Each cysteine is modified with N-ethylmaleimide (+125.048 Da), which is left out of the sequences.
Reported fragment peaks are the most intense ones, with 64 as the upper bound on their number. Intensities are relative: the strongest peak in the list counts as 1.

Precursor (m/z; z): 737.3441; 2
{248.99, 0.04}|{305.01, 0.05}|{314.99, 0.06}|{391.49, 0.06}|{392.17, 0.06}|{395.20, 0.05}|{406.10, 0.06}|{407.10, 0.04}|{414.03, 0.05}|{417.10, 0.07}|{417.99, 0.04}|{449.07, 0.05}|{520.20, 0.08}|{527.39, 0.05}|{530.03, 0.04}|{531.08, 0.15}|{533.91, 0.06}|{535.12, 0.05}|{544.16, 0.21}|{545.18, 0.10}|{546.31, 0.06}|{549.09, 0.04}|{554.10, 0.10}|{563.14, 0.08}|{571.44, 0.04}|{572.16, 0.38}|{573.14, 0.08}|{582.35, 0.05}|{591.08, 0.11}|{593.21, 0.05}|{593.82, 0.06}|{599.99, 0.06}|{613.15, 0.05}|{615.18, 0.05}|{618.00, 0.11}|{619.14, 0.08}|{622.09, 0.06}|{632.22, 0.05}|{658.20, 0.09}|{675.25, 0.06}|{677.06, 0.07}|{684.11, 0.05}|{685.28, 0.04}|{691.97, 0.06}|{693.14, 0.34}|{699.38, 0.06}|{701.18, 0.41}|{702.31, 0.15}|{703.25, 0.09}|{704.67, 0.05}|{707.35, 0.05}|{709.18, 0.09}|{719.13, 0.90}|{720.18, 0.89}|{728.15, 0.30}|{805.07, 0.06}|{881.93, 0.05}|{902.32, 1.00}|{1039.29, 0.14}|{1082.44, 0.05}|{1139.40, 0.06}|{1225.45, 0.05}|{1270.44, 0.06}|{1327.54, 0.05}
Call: GTEFHPGENIGMGK 0.99
PTMs: none; Chemical formula: C63H96N18O21S; Theoretical neutral mass: 1472.6718 Da; Share of listed intensity explained: 36%; Bonds covered: 8 of 13; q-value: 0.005; Neutral mass: 1472.674 Da; Residues the ladder does not order: G1-T2, P6-I10
Interpreted peaks: 392.17 is y4, 902.32 is y9, 1039.29 is y10, 520.20 is y10++, 593.82 is y11++, 658.20 is y12++, 572.16 is b5, 1082.44 is b10, 1139.40 is b11, 1270.44 is b12, 1327.54 is b13, 417.10 is b4-H2O, 554.10 is b5-H2O, 544.16 is a5, 709.18 is y13++ or b7-NH3, 728.15 is precursor-H2O++, 573.14 is b5 M+1

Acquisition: Digestion enzyme: trypsin. Instrument used: Orbitrap Fusion Lumos. Fragmentation used: CID. MS2 resolution: low (0.5 m/z tolerance).